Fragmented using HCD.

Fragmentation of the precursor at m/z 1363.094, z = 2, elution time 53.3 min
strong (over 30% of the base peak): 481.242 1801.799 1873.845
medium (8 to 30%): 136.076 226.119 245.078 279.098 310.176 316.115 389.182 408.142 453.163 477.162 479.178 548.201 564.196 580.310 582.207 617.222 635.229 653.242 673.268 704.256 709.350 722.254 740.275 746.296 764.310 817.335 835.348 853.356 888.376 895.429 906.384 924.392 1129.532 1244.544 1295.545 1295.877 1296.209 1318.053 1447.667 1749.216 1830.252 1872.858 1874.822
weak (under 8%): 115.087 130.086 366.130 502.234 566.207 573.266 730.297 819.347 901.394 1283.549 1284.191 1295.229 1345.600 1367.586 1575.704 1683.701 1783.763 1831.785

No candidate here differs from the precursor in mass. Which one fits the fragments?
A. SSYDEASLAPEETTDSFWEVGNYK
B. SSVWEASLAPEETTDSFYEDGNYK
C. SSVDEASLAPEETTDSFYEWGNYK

Answer: A

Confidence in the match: firm
Fragment assignments:
310.18,y2 +YK
481.24,y4 +GN
580.31,y5 +V
709.35,y6 +E
895.43,y7 +W
1129.53,y9 +SF
1244.54,y10 +D
1345.60,y11 +T
1575.70,y13 +ET
1801.80,y15 +PE
901.39,y15 2+
1872.86,y16 +A
453.16,b4
582.21,b5 +E
653.24,b6 +A
740.28,b7 +S
853.36,b8 +L
924.39,b9 +A
1683.70,b16
130.09,y1-NH3
1783.76,y15-H2O
564.20,b5-H2O
635.23,b6-H2O
722.25,b7-H2O
835.35,b8-H2O
906.38,b9-H2O
245.08,internal-DE
279.10,internal-YD
316.12,internal-DEA
366.13,internal-SYD
408.14,internal-YDE
479.18,internal-YDEA
673.27,internal-PEETTD
136.08,imm(Y)